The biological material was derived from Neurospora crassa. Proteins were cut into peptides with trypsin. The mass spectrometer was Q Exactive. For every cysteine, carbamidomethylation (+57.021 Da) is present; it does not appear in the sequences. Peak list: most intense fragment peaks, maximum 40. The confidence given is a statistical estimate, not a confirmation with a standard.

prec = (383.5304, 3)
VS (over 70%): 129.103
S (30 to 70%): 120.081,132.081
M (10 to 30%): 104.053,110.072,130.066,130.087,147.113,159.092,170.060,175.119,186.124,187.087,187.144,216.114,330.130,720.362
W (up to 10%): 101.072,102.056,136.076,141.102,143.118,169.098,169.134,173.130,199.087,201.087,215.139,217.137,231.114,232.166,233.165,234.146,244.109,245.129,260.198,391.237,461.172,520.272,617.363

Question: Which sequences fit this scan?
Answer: GWGKAEEMLK (confident, 99%)

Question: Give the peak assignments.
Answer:
102.056,imm E
104.053,imm M
129.103,y1-18
130.087,y1-17
147.113,y1
159.092,imm W
216.114,a2
244.109,b2
260.198,y2
330.130,internal AEE
391.237,y3
461.172,internal AEEM
720.362,y6

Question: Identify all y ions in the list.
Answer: y1, y2, y3 and y6.